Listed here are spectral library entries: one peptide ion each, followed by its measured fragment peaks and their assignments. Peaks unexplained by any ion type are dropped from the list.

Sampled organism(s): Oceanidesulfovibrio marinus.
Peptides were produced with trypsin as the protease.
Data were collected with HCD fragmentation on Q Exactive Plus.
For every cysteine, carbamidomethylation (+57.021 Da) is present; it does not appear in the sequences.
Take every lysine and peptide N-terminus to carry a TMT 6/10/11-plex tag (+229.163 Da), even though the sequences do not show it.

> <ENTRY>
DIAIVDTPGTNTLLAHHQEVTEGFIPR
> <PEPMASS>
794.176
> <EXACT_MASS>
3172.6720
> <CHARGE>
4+
m/z (Th) & int % & label \\
110.072 & 13 & immonium H \\
120.081 & 42 & immonium F \\
155.081 & 8 & int(PG) \\
175.119 & 18 & y1 \\
215.102 & 28 & int(VD) \\
256.129 & 8 & int(TPG) \\
272.171 & 16 & y2 \\
345.197 & 7 & b1 \\
458.280 & 12 & b2 \\
529.318 & 85 & b3 \\
589.345 & 14 & y5 \\
642.402 & 100 & b4 \\
656.836 & 12 & y11²⁺ \\
725.367 & 10 & y12²⁺ \\
739.719 & 26 & y20³⁺ \\
741.470 & 32 & b5 \\
817.425 & 11 & y14²⁺ \\
819.436 & 14 & y7 \\
856.497 & 59 & b6 \\
873.966 & 11 & y15²⁺ \\
924.494 & 11 & y16²⁺ \\
939.535 & 8 & b7-H2O \\
957.544 & 24 & b7 \\
981.514 & 12 & y17²⁺ \\
1047.545 & 11 & y9 \\
1060.547 & 19 & y19²⁺ \\
1100.069 & 9 & y20-H2O²⁺ \\
1109.074 & 42 & y20²⁺ \\
1175.605 & 11 & y10 \\
1312.662 & 13 & y11 \\
1449.723 & 10 & y12 \\
END
Confidence: 0.99

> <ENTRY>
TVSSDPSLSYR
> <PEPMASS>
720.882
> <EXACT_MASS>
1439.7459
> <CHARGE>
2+
m/z (Th) & int % & label \\
112.087 & 7 & immonium R-NH3 \\
136.075 & 10 & immonium Y \\
158.092 & 10 & y1-NH3 \\
175.119 & 56 & y1 \\
223.107 & 6 & int(SY-CO) \\
230.170 & 71 & cleaved tag \\
251.101 & 11 & int(SY) \\
303.221 & 9 & a1 \\
321.155 & 15 & y2-NH3 \\
331.217 & 79 & b1 \\
338.180 & 7 & y2 \\
385.204 & 7 & int(PSLS) \\
402.291 & 24 & a2 \\
408.187 & 14 & y3-NH3 \\
412.273 & 9 & b2-H2O \\
425.213 & 7 & y3 \\
430.286 & 100 & b2 \\
517.317 & 16 & b3 \\
586.336 & 13 & b4-H2O \\
604.345 & 9 & b4 \\
701.370 & 14 & b5-H2O \\
704.368 & 13 & y6-H2O \\
705.354 & 10 & y6-NH3 \\
711.870 & 23 & precursor-H2O²⁺ \\
885.449 & 7 & b7-H2O \\
903.454 & 12 & b7 \\
1011.463 & 16 & y9 \\
1016.538 & 11 & b8 \\
1103.571 & 6 & b9 \\
1110.531 & 14 & y10 \\
END
Confidence: 0.99